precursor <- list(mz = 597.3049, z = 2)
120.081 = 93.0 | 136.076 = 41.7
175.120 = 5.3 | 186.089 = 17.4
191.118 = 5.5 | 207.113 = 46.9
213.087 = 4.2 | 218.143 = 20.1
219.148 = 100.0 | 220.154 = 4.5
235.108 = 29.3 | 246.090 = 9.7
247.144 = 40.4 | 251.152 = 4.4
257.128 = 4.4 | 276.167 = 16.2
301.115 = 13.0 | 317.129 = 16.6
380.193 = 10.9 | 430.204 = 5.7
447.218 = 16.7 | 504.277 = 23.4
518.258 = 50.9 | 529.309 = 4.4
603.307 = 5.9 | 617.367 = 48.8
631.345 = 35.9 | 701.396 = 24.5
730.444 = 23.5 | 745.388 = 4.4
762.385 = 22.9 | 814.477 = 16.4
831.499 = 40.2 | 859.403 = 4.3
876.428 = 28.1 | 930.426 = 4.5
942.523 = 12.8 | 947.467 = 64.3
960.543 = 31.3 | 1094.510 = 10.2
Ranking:
  VFANMIANDAK, very high, 99%
PTMs: none
Molecular formula: C52H84N14O16S
Error: +3.5 ppm
Share of listed intensity explained: 55%
Bond coverage: 6 of 10
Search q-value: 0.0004
Source protein: Aspartate--tRNA(Asp/Asn) ligase (aspS, Q57DZ8)
Organism: Brucella abortus
Measured neutral mass: 1192.595 Da
Order not shown by the fragments: V1-F2, N8-K11
Peak annotations:
120.081 = 93.0 [imm F] | 136.076 = 41.7 [?]
175.120 = 5.3 [?] | 186.089 = 17.4 [internal AN]
191.118 = 5.5 [?] | 207.113 = 46.9 [?]
213.087 = 4.2 [?] | 218.143 = 20.1 [?]
219.148 = 100.0 [a2] | 220.154 = 4.5 [a2 M+1]
235.108 = 29.3 [?] | 246.090 = 9.7 [internal NM]
247.144 = 40.4 [b2] | 251.152 = 4.4 [?]
257.128 = 4.4 [?] | 276.167 = 16.2 [?]
301.115 = 13.0 [internal AND] | 317.129 = 16.6 [internal ANM]
380.193 = 10.9 [?] | 430.204 = 5.7 [y8-NH3++]
447.218 = 16.7 [y4] | 504.277 = 23.4 [?]
518.258 = 50.9 [y5] | 529.309 = 4.4 [?]
603.307 = 5.9 [?] | 617.367 = 48.8 [?]
631.345 = 35.9 [y6] | 701.396 = 24.5 [?]
730.444 = 23.5 [?] | 745.388 = 4.4 [?]
762.385 = 22.9 [y7] | 814.477 = 16.4 [?]
831.499 = 40.2 [?] | 859.403 = 4.3 [y8-NH3]
876.428 = 28.1 [y8] | 930.426 = 4.5 [y9-NH3]
942.523 = 12.8 [?] | 947.467 = 64.3 [y9]
960.543 = 31.3 [?] | 1094.510 = 10.2 [?]
Probably co-isolated: AYETIIVETR, charge 2, m/z 597.82; its peaks: y1 175.12, b2 235.11, y2 276.17, y4 504.28, y5 617.37, y6 730.44, y7 831.50, y8 960.54

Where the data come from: Species of origin: Brucella abortus. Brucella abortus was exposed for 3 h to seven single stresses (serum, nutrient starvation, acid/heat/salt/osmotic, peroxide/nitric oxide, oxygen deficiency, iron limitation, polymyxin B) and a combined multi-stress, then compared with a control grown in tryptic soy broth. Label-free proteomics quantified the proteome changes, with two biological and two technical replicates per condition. Experimental condition: strain: 104-M; material: cells. The proteins were cleaved with trypsin. Data acquired on Q Exactive.